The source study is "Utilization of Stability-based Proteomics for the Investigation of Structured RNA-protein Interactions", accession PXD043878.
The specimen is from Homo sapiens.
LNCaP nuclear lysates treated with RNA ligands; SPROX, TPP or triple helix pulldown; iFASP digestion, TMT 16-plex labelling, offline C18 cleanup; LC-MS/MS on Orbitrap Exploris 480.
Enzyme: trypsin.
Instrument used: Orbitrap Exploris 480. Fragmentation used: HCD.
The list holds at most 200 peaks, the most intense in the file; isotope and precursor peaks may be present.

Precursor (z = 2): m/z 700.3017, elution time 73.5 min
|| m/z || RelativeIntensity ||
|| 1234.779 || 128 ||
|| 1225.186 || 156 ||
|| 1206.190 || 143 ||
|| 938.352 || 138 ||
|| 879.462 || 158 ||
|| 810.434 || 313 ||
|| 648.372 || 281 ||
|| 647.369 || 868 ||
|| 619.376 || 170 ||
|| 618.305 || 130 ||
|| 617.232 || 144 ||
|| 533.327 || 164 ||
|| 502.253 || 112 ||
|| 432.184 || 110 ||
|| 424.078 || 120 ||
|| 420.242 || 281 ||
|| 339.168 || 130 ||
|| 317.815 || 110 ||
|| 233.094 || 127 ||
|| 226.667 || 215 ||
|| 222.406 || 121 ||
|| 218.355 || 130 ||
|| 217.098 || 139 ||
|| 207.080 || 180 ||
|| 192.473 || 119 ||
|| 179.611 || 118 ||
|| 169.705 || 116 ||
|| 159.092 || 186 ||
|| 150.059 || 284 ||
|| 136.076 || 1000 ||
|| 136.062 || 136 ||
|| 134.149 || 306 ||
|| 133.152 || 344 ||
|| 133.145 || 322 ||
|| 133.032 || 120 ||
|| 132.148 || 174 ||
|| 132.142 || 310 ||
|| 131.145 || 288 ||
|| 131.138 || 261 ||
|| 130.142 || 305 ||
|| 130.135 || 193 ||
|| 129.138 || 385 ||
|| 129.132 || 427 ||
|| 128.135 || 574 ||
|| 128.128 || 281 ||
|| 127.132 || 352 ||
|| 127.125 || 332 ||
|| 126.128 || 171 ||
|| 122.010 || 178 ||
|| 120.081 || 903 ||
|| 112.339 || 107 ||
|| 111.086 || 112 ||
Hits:
  [+304.2071]-DLNYC[+45.9877]FSGM (confidence 99%)
PTMs: a TMTpro tag on the N-terminus and methylthio (MMTS) blocking on C5 | Bonds covered: 6 of 8 | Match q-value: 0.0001 | Precursor neutral mass: 1398.589 Da | Termini: one end was not made by the enzyme
Assigned peaks: 150.059 [y1 +M], 207.080 [y2 +G], 420.242 [b1 +[+304.2071]-D], 533.327 [b2 +L], 647.369 [b3 +N], 810.434 [b4 +Y], 619.376 [a3], 120.081 [imm(F)], 136.076 [imm(Y)], 126.128 [reporter], 127.125 [reporter], 127.132 [reporter], 128.128 [reporter], 128.135 [reporter], 129.132 [reporter], 129.138 [reporter], 130.135 [reporter], 130.142 [reporter], 131.138 [reporter], 131.145 [reporter], 132.142 [reporter], 132.148 [reporter], 133.145 [reporter], 133.152 [reporter], 134.149 [reporter], 648.372 [b3 13C]